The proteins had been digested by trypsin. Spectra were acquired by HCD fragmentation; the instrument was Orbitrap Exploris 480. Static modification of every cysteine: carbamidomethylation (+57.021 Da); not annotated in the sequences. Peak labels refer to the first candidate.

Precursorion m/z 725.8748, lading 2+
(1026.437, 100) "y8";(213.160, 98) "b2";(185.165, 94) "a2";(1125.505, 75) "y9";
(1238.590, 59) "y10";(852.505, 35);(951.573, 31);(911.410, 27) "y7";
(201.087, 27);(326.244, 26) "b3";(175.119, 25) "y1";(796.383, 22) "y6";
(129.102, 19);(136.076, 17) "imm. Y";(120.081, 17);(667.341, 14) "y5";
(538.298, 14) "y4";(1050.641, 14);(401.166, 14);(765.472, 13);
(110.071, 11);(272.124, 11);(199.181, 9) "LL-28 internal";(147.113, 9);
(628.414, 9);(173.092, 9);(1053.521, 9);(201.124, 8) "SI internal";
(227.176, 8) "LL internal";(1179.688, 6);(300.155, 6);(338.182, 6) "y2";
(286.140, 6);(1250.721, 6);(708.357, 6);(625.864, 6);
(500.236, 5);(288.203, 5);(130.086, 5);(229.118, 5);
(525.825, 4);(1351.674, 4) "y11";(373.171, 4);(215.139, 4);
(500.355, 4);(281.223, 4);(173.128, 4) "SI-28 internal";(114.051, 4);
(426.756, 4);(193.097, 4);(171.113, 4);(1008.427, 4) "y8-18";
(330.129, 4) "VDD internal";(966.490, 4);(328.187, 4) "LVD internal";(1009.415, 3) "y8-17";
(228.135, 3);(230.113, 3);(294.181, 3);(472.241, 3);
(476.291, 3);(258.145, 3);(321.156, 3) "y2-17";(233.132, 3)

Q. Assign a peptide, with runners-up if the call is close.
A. VLLVDDEESIYR
Est. probability: 0.99
Other contenders: none in contention

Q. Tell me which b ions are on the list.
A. b2 and b3.

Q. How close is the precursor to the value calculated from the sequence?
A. Calculation gives m/z 725.8748, hence an error of -0.1 ppm.